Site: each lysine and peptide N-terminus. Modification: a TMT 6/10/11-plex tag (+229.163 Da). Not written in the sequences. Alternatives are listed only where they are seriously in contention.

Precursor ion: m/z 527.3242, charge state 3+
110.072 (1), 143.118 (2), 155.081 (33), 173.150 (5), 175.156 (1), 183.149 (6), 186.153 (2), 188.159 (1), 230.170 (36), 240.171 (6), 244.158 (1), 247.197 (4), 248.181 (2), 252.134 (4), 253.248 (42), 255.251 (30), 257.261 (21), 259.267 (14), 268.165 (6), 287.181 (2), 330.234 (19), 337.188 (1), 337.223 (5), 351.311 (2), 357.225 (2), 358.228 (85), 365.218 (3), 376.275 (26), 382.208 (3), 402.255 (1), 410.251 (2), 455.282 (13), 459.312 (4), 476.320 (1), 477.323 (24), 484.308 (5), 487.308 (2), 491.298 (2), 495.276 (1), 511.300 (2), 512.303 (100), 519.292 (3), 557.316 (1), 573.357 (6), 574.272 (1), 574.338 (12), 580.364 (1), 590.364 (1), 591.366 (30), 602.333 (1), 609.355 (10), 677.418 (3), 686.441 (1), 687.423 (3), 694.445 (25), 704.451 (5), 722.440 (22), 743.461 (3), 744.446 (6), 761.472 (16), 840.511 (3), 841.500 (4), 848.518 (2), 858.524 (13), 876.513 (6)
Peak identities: 376.275 -> y1 +K, 477.323 -> y2 +T, 591.366 -> y3 +N, 704.451 -> y4 +L, 761.472 -> y5 +G, 858.524 -> y6 +P, 358.228 -> b1 +Q, 455.282 -> b2 +P, 512.303 -> b3 +G, 609.355 -> b4 +P, 722.440 -> b5 +I, 876.513 -> b7 +PG, 459.312 -> y2-H2O, 573.357 -> y3-H2O, 574.338 -> y3-NH3, 287.181 -> y3-H2O++, 686.441 -> y4-H2O, 687.423 -> y4-NH3, 743.461 -> y5-H2O, 744.446 -> y5-NH3, 840.511 -> y6-H2O, 841.500 -> y6-NH3, 495.276 -> b3-NH3, 330.234 -> a1, 484.308 -> a3, 694.445 -> a5, 848.518 -> a7, 155.081 -> int. PG, 252.134 -> int. PGP, 268.165 -> int. GPI, 365.218 -> int. PGPI, 382.208 -> int. PGLN, 519.292 -> int. PGPIPG, 230.170 -> tag ion
Top hit: QPGPIPGLNTK
Confidence in the match: 50%
Alternative assignments: QPGPLPGLNTK (prob. 50%)
The I/L forms fit the peaks equally well.
Measured neutral mass: 1578.951 Da

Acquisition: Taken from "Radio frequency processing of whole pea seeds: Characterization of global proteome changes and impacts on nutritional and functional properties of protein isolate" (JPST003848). This sample is of Lathyrus oleraceus subsp. oleraceus origin. Conditions of this sample: material: seed protein isolate. Proteins were proteolysed with trypsin. Acquired on Q Exactive.